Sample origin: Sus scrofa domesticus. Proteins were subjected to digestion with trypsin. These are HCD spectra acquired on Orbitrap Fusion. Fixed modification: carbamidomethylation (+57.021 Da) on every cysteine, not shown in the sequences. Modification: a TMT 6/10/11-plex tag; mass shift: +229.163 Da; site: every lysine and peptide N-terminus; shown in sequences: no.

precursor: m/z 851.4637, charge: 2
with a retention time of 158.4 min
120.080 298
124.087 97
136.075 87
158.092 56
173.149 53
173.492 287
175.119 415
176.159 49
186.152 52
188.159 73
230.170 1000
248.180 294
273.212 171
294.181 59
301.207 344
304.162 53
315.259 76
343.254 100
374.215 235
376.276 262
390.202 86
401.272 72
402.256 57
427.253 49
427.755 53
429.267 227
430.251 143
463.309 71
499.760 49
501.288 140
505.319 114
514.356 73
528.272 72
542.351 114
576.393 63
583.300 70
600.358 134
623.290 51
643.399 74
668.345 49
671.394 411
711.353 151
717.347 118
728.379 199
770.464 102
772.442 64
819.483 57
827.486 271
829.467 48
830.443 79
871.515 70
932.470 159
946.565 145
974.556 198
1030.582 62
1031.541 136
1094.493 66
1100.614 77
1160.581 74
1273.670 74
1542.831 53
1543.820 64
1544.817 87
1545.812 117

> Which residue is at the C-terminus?
Arginine, symbol R.

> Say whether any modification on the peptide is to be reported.
No modification to report.

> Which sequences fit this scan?
AQLEVGFPPVMER
Estimated probability: 0.99

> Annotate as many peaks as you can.
120.080 -> immonium F; 158.092 -> y1-NH3; 175.119 -> y1; 230.170 -> whole tag; 273.212 -> a1; 294.181 -> internal PPV; 301.207 -> b1; 304.162 -> y2; 401.272 -> a2; 429.267 -> b2; 514.356 -> a3; 542.351 -> b3; 643.399 -> a4; 671.394 -> b4; 711.353 -> y6-NH3; 728.379 -> y6; 770.464 -> b5; 827.486 -> b6; 932.470 -> y8; 946.565 -> a7; 974.556 -> b7; 1031.541 -> y9; 1160.581 -> y10; 1273.670 -> y11

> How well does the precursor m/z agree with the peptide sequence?
Error +0.3 ppm vs. calculated m/z 851.4634.

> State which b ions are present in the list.
b1, b2, b3, b4, b5, b6 and b7.

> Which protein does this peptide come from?
Coenzyme Q10A (COQ10A, A0A8D1P408), residues 128 to 140; the same sequence is also encoded elsewhere (other genes: 2).